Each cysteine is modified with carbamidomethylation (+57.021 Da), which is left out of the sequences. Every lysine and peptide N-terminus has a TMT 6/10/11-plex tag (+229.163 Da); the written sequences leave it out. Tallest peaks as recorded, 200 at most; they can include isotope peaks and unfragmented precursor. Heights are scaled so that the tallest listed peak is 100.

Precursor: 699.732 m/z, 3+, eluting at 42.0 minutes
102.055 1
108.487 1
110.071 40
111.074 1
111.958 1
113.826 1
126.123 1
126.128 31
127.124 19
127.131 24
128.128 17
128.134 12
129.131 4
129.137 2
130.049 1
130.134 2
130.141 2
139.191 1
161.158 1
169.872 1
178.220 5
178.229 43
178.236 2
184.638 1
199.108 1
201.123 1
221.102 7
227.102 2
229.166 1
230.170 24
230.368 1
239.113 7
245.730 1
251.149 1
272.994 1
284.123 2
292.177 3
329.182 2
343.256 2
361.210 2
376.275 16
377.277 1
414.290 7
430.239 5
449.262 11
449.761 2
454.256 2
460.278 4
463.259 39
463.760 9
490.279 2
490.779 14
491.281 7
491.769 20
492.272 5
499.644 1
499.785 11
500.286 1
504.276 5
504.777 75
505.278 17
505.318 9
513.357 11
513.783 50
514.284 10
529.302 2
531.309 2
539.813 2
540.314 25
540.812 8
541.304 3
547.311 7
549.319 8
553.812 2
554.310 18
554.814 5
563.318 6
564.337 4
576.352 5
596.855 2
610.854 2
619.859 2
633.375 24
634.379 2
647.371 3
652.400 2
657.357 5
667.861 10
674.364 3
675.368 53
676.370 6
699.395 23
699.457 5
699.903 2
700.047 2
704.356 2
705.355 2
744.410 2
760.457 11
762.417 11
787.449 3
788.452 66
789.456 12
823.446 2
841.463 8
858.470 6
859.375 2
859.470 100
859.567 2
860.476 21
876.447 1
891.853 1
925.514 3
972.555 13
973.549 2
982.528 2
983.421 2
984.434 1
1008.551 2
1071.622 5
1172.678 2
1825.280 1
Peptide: MVSQIHTVIPEGAEK
Conf.: near certain, 99%
Mods: only the fixed ones; Calculated mass: 2096.1706 Da; Matched intensity: 74%; Bonds covered: 14 of 14; Species: Rattus norvegicus; Stretches of unproven order: none
Peak identities: y1 (376.275) | y2 (505.318) | y3 (576.352) | y4 (633.375) | y5 (762.417) | y6 (859.470) | y6++ (430.239) | y7 (972.555) | y8 (1071.622) | y9 (1172.678) | b1 (361.210) | b2 (460.278) | b3 (547.311) | b4 (675.368) | b5 (788.452) | b6 (925.514) | b6++ (463.259) | b7++ (513.783) | b8++ (563.318) | b9++ (619.859) | y5-H2O (744.410) | y6-H2O (841.463) | b3-H2O (529.302) | b4-H2O (657.357) | b6-H2O++ (454.256) | b7-H2O (1008.551) | b7-H2O++ (504.777) | b8-H2O++ (554.310) | b9-H2O++ (610.854) | a4 (647.371) | a5 (760.457) | int PE-CO (199.108) | int TV (201.123) | int HT-H2O (221.102) | int PE (227.102) | int HT (239.113) | int IH (251.149) | int PEG (284.123) | int SQI (329.182) | imm(E) (102.055) | imm(H) (110.071) | cleaved tag (230.170) | tag reporter (126.123) | tag reporter (126.128) | tag reporter (127.124) | tag reporter (127.131) | tag reporter (128.128) | tag reporter (128.134) | tag reporter (129.131) | tag reporter (129.137) | tag reporter (130.134) | tag reporter (130.141) | imm(H) iso1 (111.074) | y1 iso1 (377.277) | b6++ iso1 (463.760) | b7-H2O++ iso1 (505.278) | b7++ iso1 (514.284) | b8-H2O++ iso1 (554.814) | y4 iso1 (634.379) | b4 iso1 (676.370) | b5 iso1 (789.456) | y6 iso1 (860.476) | y7 iso1 (973.549)

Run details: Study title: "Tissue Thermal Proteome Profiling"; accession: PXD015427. Origin (species): Rattus norvegicus. Proteolytic enzyme: trypsin. The instrument was Q Exactive, and the fragmentation method was HCD.